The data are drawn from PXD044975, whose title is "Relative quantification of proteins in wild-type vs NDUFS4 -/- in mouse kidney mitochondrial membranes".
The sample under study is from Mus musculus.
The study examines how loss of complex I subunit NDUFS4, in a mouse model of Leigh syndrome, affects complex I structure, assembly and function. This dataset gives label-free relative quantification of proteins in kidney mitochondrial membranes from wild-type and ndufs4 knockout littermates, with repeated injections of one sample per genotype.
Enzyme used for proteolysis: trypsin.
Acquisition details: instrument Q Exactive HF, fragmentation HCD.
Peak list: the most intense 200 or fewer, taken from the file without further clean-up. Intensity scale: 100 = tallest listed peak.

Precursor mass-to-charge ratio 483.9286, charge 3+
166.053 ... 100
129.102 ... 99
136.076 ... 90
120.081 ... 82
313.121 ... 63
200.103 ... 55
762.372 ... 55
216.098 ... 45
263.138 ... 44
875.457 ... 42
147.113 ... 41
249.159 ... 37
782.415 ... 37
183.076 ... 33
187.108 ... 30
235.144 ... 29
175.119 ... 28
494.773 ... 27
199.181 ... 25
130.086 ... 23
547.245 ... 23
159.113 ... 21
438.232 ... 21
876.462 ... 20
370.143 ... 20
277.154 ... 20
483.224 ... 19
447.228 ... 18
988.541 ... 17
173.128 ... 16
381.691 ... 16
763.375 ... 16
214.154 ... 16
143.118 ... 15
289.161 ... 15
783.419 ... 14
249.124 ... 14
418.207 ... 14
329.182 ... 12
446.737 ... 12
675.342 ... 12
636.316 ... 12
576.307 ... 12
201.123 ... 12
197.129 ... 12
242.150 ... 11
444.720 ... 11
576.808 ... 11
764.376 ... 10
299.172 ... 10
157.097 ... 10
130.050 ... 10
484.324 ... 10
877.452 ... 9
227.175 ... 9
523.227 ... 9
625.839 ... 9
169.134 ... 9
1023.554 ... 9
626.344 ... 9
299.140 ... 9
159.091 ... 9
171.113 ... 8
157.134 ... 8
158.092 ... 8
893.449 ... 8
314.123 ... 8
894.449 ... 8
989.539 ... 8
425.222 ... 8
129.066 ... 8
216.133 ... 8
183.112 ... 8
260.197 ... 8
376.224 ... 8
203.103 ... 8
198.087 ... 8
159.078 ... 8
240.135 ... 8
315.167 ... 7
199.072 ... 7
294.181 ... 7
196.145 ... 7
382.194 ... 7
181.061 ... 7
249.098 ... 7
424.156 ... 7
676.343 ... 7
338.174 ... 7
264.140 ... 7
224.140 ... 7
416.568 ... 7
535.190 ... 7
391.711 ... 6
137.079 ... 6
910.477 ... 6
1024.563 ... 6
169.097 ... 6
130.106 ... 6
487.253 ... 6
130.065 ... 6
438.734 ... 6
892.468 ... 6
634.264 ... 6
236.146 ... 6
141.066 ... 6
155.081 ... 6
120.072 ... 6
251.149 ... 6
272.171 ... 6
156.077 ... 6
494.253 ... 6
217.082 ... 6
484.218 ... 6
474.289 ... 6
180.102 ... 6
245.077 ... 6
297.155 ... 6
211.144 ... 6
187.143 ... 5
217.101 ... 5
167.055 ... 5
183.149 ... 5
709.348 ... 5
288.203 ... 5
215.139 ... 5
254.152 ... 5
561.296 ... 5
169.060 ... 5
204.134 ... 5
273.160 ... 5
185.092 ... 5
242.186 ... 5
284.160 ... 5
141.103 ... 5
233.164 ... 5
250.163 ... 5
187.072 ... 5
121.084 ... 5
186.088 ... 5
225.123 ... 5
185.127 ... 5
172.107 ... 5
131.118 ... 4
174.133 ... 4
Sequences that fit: {"AQVYILSKEEGGR": 0.99}
Formula: C63H104N18O21; Theoretical neutral mass: 1448.7623 Da; Precursor mass error: +1.1 ppm; Intensity explained: 29%; Bond coverage: 10 of 12; Protein: Elongation factor Tu, mitochondrial (Tufm, Q8BFR5); Position in protein: 354-366
Peak annotations: imm(Y) 136.076, imm(Y) 13C 137.079, y1-NH3+ 158.092, a2+ 172.107, y1+ 175.119, b2-NH3+ 183.076, b2+ 200.103, y3+ 289.161, b3+ 299.172, y6++ 338.174, int VYI 376.224, y7++ 381.691, y7++ 13C 382.194, y4+ 418.207, y8++ 438.232, y8++ 13C 438.734, y9++ 494.773, y5+ 547.245, y10++ 576.307, y10++ 13C 576.808, y11++ 625.839, y11++ 13C 626.344, y6+ 675.342, y6+ 13C 676.343, y7+ 762.372, y7+ 13C 763.375, y7+ 13C2 764.376, y8+ 875.457, y8+ 13C 876.462, y9+ 988.541, y9+ 13C 989.539